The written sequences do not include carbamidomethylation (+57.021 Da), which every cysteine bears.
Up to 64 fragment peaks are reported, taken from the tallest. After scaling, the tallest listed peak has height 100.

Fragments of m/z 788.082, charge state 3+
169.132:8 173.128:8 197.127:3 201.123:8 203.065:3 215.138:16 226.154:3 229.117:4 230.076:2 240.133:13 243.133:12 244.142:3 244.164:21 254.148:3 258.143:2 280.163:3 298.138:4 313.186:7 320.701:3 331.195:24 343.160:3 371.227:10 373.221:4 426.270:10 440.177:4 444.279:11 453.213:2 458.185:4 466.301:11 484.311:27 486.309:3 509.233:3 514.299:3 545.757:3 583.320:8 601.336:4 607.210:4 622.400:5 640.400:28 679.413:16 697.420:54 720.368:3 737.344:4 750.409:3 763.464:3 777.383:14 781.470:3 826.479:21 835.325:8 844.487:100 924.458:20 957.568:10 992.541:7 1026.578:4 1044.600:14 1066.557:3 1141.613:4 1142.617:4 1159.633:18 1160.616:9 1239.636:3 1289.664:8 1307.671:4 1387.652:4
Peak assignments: y2 at 244.164, y3 at 331.195, y4 at 444.279, y6 at 640.400, y6++ at 320.701, y7 at 697.420, y8 at 844.487, y9 at 957.568, y10 at 1044.600, y11 at 1159.633, b2 at 243.133, b3 at 371.227, b4 at 484.311, b9++ at 545.757, y2-H2O at 226.154, y3-H2O at 313.186, y4-H2O at 426.270, y7-H2O at 679.413, y8-H2O at 826.479, y10-H2O at 1026.578, y10-NH3++ at 514.299, y11-H2O at 1141.613, y11-NH3 at 1142.617, b4-H2O at 466.301, b7-H3PO4 at 763.464, b9-H3PO4 at 992.541, b12-H3PO4 at 1307.671, b12-H2O at 1387.652, a2 at 215.138, internal PV-CO at 169.132, internal SI-CO at 173.128, internal PV at 197.127, internal SI at 201.123, internal DS at 203.065, internal DL at 229.117, internal ND at 230.076, internal EK-H2O at 240.133, internal GPV at 254.148, internal EK at 258.143, internal IND at 343.160, internal NDLD at 458.185, internal PS[+79.9663]IND at 607.210
Likeliest peptide: IEKLPS[+79.9663]INDLDSIFGPVLSPK [near certain]
Bonds covered: 13 of 20 | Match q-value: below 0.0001 | Neutral mass: 2361.224 Da

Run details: Species in the dataset: Macaca mulatta and Rattus norvegicus. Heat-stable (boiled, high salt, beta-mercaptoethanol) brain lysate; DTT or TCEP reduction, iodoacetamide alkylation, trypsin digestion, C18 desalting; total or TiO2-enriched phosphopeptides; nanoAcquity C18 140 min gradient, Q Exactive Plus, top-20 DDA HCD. The sample: material: dorsolateral prefrontal cortex; time: 28.6 years of age; age group: aged; extract: heat-stable fraction, TiO2 phosphopeptide enrichment. Digested with trypsin.